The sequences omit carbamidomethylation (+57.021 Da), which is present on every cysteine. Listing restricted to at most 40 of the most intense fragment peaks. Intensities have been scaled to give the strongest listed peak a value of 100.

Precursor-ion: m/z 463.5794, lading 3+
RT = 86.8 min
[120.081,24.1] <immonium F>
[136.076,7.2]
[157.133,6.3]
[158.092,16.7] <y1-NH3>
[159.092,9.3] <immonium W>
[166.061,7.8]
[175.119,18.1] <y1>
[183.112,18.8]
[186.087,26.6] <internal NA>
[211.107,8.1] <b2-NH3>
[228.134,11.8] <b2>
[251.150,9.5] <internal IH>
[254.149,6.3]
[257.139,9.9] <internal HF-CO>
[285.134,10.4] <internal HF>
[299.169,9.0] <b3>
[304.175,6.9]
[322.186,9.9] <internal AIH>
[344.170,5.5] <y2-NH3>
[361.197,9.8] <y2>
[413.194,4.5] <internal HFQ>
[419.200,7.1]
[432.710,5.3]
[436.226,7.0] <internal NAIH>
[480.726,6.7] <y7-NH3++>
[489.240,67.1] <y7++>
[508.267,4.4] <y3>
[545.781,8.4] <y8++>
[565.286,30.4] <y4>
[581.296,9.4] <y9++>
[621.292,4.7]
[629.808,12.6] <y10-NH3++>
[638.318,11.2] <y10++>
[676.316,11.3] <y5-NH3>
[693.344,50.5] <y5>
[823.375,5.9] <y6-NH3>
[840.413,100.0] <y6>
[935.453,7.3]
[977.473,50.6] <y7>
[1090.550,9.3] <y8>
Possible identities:
1. LNAIHFQGFWR | near certain
PTMs: none; Chemical formula: C67H93N19O14; Theoretical neutral mass: 1387.7149 Da; Error: +1.0 ppm; Bonds covered: 10 of 10; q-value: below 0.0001; Organism: Homo sapiens; Neutral mass: 1387.716 Da; Order not shown by the fragments: none

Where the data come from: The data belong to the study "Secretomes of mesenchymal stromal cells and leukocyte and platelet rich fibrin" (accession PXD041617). The specimen is from Homo sapiens. Recorded for this sample: material: L-PRF conditioned medium; extract: conditioned medium, 3 kDa ultrafiltration. Enzyme: trypsin. Fragment spectra were generated by HCD and measured on LTQ Orbitrap Elite.